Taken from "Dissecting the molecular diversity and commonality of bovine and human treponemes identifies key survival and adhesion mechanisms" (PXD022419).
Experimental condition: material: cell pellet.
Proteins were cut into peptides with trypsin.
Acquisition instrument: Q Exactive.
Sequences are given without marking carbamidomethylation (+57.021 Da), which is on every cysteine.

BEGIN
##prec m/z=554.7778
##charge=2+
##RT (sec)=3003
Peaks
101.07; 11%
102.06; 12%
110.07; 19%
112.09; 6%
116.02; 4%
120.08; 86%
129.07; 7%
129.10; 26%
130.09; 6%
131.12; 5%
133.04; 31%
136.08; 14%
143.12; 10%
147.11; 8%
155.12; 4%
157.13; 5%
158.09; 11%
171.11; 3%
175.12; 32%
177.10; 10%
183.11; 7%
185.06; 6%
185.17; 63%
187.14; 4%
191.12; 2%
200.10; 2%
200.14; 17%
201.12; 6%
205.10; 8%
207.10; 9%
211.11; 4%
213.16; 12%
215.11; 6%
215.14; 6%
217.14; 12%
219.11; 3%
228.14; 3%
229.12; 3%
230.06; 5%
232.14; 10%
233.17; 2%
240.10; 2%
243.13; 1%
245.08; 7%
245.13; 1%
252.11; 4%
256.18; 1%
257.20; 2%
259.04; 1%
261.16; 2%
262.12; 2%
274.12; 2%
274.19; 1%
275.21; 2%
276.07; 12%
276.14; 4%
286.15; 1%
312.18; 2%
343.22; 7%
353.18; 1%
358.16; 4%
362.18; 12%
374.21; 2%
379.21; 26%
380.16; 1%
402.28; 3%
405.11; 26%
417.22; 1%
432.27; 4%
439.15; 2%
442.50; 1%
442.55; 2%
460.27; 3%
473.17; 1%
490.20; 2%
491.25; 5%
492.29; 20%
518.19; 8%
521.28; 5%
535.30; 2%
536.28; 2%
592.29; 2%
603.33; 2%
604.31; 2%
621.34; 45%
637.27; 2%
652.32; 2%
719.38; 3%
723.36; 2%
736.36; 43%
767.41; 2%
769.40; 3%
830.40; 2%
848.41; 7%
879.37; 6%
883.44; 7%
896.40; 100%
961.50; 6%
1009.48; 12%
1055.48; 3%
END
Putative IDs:
#1 VLCDEIFGR	0.99
Modifications: only the fixed ones
Elemental formula: C48H77N13O15S
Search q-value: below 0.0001
Order taken from the database: none
Explained peaks: [(102.06, "immonium E"), (112.09, "immonium R-NH3"), (120.08, "immonium F"), (133.04, "immonium C(cam)"), (158.09, "y1-NH3"), (175.12, "y1"), (177.10, "internal FG-CO"), (185.17, "a2"), (205.10, "internal FG"), (213.16, "b2"), (215.11, "y2-NH3"), (215.14, "internal EI-CO"), (232.14, "y2"), (233.17, "internal IF-CO"), (243.13, "internal EI"), (245.08, "internal DE"), (261.16, "internal IF"), (274.12, "internal LC"), (276.07, "internal CD"), (358.16, "internal DEI"), (362.18, "y3-NH3"), (379.21, "y3"), (405.11, "internal CDE"), (492.29, "y4"), (518.19, "internal LCDE"), (603.33, "y5-H2O"), (604.31, "y5-NH3"), (621.34, "y5"), (736.36, "y6"), (879.37, "y7-NH3"), (896.40, "y7"), (1009.48, "y8")]